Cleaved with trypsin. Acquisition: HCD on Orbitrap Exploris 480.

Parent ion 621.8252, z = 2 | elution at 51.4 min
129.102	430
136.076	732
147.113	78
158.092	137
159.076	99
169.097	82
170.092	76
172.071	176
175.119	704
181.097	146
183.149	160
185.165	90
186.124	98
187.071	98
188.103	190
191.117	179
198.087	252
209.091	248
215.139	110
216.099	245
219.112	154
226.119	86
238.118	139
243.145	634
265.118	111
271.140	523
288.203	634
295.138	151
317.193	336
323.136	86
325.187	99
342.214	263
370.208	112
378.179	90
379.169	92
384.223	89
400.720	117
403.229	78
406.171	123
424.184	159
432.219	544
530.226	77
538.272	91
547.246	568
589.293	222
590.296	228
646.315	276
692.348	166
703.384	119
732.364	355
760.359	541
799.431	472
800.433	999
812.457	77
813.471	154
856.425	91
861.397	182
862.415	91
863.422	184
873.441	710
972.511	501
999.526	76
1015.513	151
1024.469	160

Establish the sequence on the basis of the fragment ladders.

The 2+ precursor ion, m/z 621.8252, has neutral mass 1241.636 Da.

y series (read from the C-terminus; start 19.018, water plus a proton):
y1 175.119: +156.101 = R
y3 317.193: +142.074 = possibly A + A
y4 432.219: +115.026 = D
y5 547.246: +115.027 = possibly D
y6 646.315: +99.069 = V
y7 760.359: +114.044 = N
y8 873.441: +113.082 = L/I
y9 972.511: +99.070 = V
Whole peptide (MH+) minus the last y ion: 270.13 = perhaps N + R (order unknown)

We read the b series from the N-terminus, starting from a proton (1.007):
b(n) 172.071: +171.064 = perhaps G + N (order unknown)
b(n) 271.140: +99.069 = V
b(n) 370.208: +99.068 = V

What the steps support is <171.064>VVLNV<115.027>D<142.074>R; they leave the rest open. Read L as L or I.

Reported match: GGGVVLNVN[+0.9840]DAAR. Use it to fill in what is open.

- GGG: calculated 171.064, observed 171.064
- N[+0.9840]: calculated 115.027, observed 115.027
- AA: calculated 142.074, observed 142.074
The whole peptide comes to 1241.636 Da, against 1241.636 measured.

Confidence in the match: very strong
Labelled peaks:
158.09 y1-NH3
172.07 b3
175.12 y1
243.15 a4
271.14 b4
317.19 y3
342.21 a5
370.21 b5
432.22 y4
547.25 y5
646.32 y6
760.36 y7
873.44 y8
972.51 y9